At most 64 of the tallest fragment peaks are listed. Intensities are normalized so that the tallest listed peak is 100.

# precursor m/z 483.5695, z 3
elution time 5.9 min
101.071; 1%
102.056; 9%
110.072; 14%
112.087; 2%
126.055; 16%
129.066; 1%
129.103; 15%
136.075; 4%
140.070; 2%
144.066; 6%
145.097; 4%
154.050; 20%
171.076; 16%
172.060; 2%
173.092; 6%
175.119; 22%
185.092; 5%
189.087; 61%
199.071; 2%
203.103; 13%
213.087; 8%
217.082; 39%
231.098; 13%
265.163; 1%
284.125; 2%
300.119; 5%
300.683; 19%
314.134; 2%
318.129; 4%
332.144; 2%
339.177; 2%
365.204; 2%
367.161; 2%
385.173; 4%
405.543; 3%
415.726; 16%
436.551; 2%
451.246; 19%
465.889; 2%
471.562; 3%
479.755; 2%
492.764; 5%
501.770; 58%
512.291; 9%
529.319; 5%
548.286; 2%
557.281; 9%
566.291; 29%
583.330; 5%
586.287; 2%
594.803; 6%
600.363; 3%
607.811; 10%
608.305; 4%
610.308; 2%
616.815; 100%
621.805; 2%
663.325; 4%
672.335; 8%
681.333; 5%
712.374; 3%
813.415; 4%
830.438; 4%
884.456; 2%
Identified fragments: 175.119 = y1 +R, 529.319 = y4 +PTR, 265.163 = y4^2, 600.363 = y5 +A, 300.683 = y5^2, 365.204 = y6^2 +E, 415.726 = y7^2 +T, 451.246 = y8^2 +A, 501.770 = y9^2 +T, 566.291 = y10^2 +E, 616.815 = y11^2 +T, 681.333 = y12^2 +E, 217.082 = b2 +SE, 318.129 = b3 +T, 512.291 = y4-NH3, 583.330 = y5-NH3, 712.374 = y6-NH3, 813.415 = y7-NH3, 884.456 = y8-NH3, 492.764 = y9-H2O^2, 557.281 = y10-H2O^2, 607.811 = y11-H2O^2, 608.305 = y11-NH3^2, 672.335 = y12-H2O^2, 199.071 = b2-H2O, 300.119 = b3-H2O, 189.087 = a2, 145.097 = int. TA-CO, 173.092 = int. TA, 203.103 = int. ET-CO, 213.087 = int. ET-H2O, 231.098 = int. ET, 314.134 = int. TET-H2O, 332.144 = int. TET, 102.056 = imm. E, 112.087 = imm. R-NH3
Proposed peptides:
1. SETETATEAPTRR (99%)
Formula: C57H97N19O25 | Calculated mass: 1447.6903 Da | Matched intensity: 78% | From protein: Uncharacterized protein (MXAN_0656, Q1DEJ9) | Protein positions: 121-133 | Observed mass: 1447.687 Da | Order not shown by the fragments: P10-R12

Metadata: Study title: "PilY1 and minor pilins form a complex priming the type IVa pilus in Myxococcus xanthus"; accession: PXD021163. Source species: Myxococcus xanthus DK 1622. Sample details: strain: DK1622 derivative. Cleavage enzyme: trypsin. The instrument in this experiment was Q Exactive.